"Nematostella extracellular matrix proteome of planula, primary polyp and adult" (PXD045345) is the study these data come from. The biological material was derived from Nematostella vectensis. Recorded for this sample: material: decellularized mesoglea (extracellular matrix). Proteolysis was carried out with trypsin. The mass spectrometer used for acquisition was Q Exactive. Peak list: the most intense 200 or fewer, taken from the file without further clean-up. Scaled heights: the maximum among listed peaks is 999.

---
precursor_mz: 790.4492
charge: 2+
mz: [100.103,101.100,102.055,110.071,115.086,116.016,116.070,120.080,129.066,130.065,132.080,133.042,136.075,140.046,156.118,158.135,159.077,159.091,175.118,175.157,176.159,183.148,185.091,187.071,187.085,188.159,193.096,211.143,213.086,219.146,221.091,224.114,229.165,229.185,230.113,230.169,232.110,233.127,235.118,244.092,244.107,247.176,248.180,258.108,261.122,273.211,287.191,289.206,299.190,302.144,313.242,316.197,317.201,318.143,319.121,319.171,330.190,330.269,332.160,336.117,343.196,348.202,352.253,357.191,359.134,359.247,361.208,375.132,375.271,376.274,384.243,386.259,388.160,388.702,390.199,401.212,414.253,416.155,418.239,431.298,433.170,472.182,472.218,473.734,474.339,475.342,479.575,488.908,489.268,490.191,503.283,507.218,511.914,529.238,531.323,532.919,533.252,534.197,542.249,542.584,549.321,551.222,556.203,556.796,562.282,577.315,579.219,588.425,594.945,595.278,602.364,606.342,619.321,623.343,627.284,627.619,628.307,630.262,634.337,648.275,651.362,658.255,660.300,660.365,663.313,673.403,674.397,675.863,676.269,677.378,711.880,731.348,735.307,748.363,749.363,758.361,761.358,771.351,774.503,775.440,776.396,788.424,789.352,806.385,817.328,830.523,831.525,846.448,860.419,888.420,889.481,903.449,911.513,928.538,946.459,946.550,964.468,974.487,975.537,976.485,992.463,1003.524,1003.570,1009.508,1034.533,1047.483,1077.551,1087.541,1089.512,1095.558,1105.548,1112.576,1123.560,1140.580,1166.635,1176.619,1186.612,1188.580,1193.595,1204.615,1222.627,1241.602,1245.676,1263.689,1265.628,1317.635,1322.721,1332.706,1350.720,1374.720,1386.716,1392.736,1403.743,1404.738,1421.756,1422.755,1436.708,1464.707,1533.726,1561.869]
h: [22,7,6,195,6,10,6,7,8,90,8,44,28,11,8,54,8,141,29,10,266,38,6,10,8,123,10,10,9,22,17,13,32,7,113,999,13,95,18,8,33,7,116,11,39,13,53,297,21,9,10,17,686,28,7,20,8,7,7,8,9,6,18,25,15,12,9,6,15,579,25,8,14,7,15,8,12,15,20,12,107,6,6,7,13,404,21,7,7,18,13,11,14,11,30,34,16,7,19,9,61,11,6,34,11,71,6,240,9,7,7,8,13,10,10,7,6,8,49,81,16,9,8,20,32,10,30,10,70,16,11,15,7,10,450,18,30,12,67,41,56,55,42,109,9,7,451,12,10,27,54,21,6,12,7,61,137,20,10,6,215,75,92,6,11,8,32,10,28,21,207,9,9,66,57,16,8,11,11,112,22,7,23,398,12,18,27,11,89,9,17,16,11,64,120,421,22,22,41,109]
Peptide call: (+229.16)-SPYGDGWIVK(+229.16)
Confidence: 0.99
Next best: none found
Intensity explained: 62%
Cleavages seen: 9 of 9
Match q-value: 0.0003
Taxon: Nematostella vectensis
Precursor neutral mass: 1578.884 Da
Stretches of unproven order: none
Interpreted peaks: 136.075: imm(Y), 159.091: imm(W), 193.096: int. YG-28, 221.091: int. YG, 230.169: whole tag, 233.127: int. PY-28, 244.107: int. GW, 261.122: int. PY, 289.206: a1, 317.201: b1, 318.143: int. PYG, 336.117: int. YGD, 357.191: int. GWI, 359.134: int. DGW, 359.247: y1-17, 376.274: y1, 386.259: a2, 414.253: b2, 416.155: int. GDGW, 433.170: int. PYGD, 472.218: int. DGWI, 475.342: y2, 490.191: int. PYGDG, 549.321: a3, 577.315: b3, 588.425: y3, 606.342: a4, 623.343: y9-18^2, 634.337: b4, 676.269: int. PYGDGW, 731.348: b5-18, 749.363: b5, 774.503: y4, 806.385: b6, 831.525: y5, 928.538: y6-18, 946.550: y6, 964.468: a7, 992.463: b7, 1003.570: y7, 1077.551: a8, 1087.541: b8-18, 1105.548: b8, 1166.635: y8, 1176.619: a9, 1186.612: b9-18, 1204.615: b9, 1245.676: y9-18, 1263.689: y9